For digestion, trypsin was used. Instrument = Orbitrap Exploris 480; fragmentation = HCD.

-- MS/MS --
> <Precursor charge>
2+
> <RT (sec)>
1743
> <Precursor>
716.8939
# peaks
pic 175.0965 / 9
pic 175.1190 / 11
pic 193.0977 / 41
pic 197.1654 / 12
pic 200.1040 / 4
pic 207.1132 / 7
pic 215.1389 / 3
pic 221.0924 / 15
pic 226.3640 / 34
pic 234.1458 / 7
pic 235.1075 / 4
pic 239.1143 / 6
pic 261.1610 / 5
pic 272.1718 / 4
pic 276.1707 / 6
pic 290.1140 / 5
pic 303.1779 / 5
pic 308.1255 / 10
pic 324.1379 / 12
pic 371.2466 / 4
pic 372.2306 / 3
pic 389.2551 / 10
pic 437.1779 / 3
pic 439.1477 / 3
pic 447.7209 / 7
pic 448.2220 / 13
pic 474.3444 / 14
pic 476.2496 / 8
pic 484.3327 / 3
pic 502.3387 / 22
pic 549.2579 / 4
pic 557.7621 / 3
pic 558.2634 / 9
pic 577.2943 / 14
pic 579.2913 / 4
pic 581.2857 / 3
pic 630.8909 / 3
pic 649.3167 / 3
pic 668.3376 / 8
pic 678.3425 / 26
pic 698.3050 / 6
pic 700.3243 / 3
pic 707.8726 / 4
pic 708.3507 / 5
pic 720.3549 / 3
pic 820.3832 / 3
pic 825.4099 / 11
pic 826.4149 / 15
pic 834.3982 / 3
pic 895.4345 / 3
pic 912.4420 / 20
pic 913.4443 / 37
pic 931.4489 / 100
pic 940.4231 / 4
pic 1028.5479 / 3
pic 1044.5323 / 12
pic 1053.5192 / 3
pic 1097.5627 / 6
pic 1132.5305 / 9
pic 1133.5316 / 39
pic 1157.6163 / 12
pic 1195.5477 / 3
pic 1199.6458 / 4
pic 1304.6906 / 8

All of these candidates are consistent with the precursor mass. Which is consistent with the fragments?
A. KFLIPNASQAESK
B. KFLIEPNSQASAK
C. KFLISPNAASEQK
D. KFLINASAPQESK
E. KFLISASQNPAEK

A.

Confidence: 0.99
Fragment ions:
* 234.1458 = y2+
* 649.3167 = y6+
* 720.3549 = y7+
* 834.3982 = y8+
* 931.4489 = y9+
* 1044.5323 = y10+
* 1157.6163 = y11+
* 1304.6906 = y12+
* 276.1707 = b2+
* 389.2551 = b3+
* 502.3387 = b4+
* 1199.6458 = b11+
* 913.4443 = y9-H2O+
* 371.2466 = b3-H2O+
* 372.2306 = b3-NH3+
* 484.3327 = b4-H2O+
* 474.3444 = a4+